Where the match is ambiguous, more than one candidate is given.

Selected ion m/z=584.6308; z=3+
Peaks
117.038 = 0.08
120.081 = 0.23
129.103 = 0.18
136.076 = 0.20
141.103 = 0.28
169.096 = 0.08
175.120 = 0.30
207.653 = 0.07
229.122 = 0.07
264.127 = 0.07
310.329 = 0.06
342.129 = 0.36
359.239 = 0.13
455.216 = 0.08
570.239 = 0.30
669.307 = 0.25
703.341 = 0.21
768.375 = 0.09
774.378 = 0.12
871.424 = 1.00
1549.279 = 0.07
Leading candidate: PDEIDVVIPANDDAIR
Estimated confidence: confident
Precursor mass error: -1.8 ppm | Matched intensity: 77% | Cleavages seen: 10 of 15 | Source protein: Small ribosomal subunit protein uS2 (rpsB, P21464) | Location: 193-208 | Residues whose order the peaks leave open: P1-E3, N11-D13, A14-I15
Peaks accounted for:
871.42 → y8
342.13 → b3
175.12 → y1
570.24 → b5
141.10 → int PA-CO
669.31 → b6
703.34 → y6
359.24 → y3
774.38 → y7
768.38 → b7
455.22 → b4
169.10 → int PA
229.12 → y4-NH3++

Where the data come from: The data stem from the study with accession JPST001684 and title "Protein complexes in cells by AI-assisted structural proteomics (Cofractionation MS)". Sample origin: Bacillus subtilis subsp. subtilis str. 168. Conditions of this sample: strain: 168. The protein sample was treated with trypsin for digestion. Spectra from Q Exactive.